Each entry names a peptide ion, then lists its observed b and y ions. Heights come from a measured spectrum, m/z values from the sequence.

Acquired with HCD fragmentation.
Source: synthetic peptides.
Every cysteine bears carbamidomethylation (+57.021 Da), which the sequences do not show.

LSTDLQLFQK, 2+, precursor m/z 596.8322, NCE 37
147.113|34 <y1>
201.123|63 <b2>
275.171|42 <y2>
302.171|2 <b3>
388.737|1 <y6^2>
417.198|25 <b4>
422.240|100 <y3>
530.282|4 <b5>
535.324|75 <y4>
658.341|13 <b6>
663.382|38 <y5>
771.425|1 <b7>
776.466|48 <y6>
891.493|38 <y7>
992.541|35 <y8>
1079.573|35 <y9>

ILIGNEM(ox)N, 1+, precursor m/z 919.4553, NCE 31
133.061|18 <y1>
227.175|49 <b2>
280.096|100 <y2>
409.139|31 <y3>
523.182|13 <y4>
580.203|36 <y5>
640.366|22 <b6>
693.287|63 <y6>

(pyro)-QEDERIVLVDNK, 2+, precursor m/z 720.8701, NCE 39
147.113|54 <y1>
241.082|11 <b2>
261.156|100 <y2>
356.109|14 <b3>
376.183|31 <y3>
475.251|11 <y4>
485.151|16 <b4>
543.319|4 <y9^2>
588.335|9 <y5>
641.253|77 <b5>
754.337|51 <b6>
853.405|90 <b7>
966.489|95 <b8>
1065.557|22 <b9>
1180.584|94 <b10>
1294.627|12 <b11>

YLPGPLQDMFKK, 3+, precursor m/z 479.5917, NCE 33
147.113|27 <y1>
275.208|14 <y2>
277.155|23 <b2>
422.276|11 <y3>
455.247|4 <y7^2>
503.773|45 <y8^2>
532.284|38 <y9^2>
553.317|14 <y4>
580.810|100 <y10^2>
668.344|18 <y5>
796.402|20 <y6>
909.486|12 <y7>
1006.539|12 <y8>
1015.492|4 <b9>
1063.560|23 <y9>

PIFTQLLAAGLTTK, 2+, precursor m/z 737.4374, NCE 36
147.113|82 <y1>
211.144|100 <b2>
248.160|45 <y2>
349.208|44 <y3>
358.213|18 <b3>
462.292|14 <y4>
519.314|19 <y5>
587.319|17 <b5>
590.351|52 <y6>
661.388|60 <y7>
774.472|57 <y8>
887.556|16 <y9>
1116.662|16 <y11>
1263.731|38 <y12>

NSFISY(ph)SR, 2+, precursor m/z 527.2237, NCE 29
175.119|4 <y1>
202.082|21 <b2>
262.151|3 <y2>
349.151|32 <b3>
353.152|3 <y5^2>
426.686|2 <y6^2>
505.181|10 <y3>
592.213|100 <y4>
705.297|94 <y5>
852.365|51 <y6>
939.397|7 <y7>